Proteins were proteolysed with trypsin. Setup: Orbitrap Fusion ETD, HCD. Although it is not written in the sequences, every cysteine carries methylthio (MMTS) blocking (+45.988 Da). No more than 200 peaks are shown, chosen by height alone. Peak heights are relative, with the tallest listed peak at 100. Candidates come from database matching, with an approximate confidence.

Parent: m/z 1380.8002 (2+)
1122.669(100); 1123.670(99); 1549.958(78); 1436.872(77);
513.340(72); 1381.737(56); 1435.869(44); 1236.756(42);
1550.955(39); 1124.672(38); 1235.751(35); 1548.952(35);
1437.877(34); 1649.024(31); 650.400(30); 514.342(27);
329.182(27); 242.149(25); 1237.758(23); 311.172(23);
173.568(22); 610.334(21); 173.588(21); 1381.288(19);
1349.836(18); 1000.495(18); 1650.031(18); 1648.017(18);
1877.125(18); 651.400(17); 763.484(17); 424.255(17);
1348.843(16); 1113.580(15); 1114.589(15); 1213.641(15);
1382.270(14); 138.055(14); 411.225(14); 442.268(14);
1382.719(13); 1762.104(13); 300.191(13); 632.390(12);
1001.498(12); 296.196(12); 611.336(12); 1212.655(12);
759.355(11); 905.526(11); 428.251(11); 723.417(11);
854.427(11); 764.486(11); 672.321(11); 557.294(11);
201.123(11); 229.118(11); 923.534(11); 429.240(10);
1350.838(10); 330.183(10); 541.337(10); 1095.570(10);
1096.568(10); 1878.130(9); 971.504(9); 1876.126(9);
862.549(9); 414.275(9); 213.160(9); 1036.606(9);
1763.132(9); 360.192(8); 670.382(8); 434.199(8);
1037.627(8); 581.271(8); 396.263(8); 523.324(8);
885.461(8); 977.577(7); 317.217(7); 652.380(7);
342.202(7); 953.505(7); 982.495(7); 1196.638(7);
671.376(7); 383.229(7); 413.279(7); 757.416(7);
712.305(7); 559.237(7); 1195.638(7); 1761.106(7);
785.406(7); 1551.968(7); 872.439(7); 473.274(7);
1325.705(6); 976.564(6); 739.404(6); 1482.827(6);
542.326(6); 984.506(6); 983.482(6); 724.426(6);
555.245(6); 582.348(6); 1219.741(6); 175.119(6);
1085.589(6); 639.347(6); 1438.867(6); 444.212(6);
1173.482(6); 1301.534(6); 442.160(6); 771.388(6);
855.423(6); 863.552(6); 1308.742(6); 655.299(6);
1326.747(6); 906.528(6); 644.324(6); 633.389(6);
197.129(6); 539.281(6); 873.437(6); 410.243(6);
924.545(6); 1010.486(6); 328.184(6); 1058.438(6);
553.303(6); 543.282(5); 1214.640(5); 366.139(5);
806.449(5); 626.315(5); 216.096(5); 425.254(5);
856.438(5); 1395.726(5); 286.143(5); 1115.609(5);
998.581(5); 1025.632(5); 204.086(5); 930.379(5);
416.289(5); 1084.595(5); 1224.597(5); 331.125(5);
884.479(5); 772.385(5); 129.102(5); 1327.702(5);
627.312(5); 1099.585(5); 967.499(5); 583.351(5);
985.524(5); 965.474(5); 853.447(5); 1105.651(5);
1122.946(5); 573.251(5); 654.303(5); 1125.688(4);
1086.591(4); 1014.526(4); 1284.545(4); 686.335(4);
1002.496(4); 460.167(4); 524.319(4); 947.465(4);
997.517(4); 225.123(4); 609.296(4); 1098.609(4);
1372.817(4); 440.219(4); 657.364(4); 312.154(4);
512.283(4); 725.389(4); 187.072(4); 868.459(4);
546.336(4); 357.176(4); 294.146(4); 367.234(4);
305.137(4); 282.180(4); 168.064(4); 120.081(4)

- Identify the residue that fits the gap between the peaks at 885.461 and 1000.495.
  The separation is 115.034, consistent with aspartate (D) at residue mass 115.027.

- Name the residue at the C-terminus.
  It is lysine (K).

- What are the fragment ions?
  y3 at 317.22, y4 at 416.29, y5 at 513.34, y6 at 650.40, y7 at 763.48, y8 at 862.55, y9 at 1025.63, y10 at 1122.67, y11 at 1235.75, y12 at 1348.84, y13 at 1435.87, y14 at 1548.95, y15 at 1648.02, y16 at 1761.11, y17 at 1876.13, b2 at 242.15, b3 at 329.18, b4 at 442.27, b5 at 541.34, b6 at 670.38, b7 at 757.42, b8 at 885.46, b9 at 1000.50, b10 at 1113.58, b11 at 1212.66, y1-H2O at 129.10, y2-NH3 at 201.12, y3-NH3 at 300.19, y10-NH3 at 1105.65, b2-NH3 at 225.12, b3-H2O at 311.17, b3-NH3 at 312.15, b4-H2O at 424.26, b5-H2O at 523.32, b7-H2O at 739.40, b9-H2O at 982.50, b9-NH3 at 983.48, b10-H2O at 1095.57, b11-NH3 at 1195.64, b13-NH3 at 1395.73, b20-H2O^2 at 1115.61, a4 at 414.28, a10 at 1085.59, int PV at 197.13, int LV at 213.16, int QS at 216.10, int VE at 229.12, int PVV at 296.20, int SQD at 331.13, int LVE at 342.20, int QDL at 357.18, int PYV at 360.19, int PVVA at 367.23, int LVIS at 413.28, int QSLV at 428.25, int VESQ at 444.21, int ESQD at 460.17, int LPYV at 473.27, int PYVLH at 610.33, b3 iso1 at 330.18, y5 iso1 at 514.34, int PYVLH iso1 at 611.34, y6 iso1 at 651.40, y7 iso1 at 764.49, y8 iso1 at 863.55, b9 iso1 at 1001.50, b9 iso2 at 1002.50, a10 iso1 at 1086.59, b10-H2O iso1 at 1096.57, b10 iso1 at 1114.59, y10 iso1 at 1123.67, y10 iso2 at 1124.67, b11-NH3 iso1 at 1196.64, y11 iso1 at 1236.76, y11 iso2 at 1237.76, y12 iso1 at 1349.84, y12 iso2 at 1350.84, y15 iso1 at 1649.02, y15 iso2 at 1650.03, y16 iso1 at 1762.10, y17 iso1 at 1877.13, y17 iso2 at 1878.13

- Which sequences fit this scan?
  LQSLVESQDLVISLLPYVLHPVVAK
ID confidence: confident
Alternatives: nothing close

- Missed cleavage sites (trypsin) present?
  None.

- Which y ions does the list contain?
  y3, y4, y5, y6, y7, y8, y9, y10, y11, y12, y13, y14, y15, y16 and y17.

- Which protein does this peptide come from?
  Alpha-aminoadipic semialdehyde synthase, mitochondrial (Aass, Q99K67), residues 540 to 564.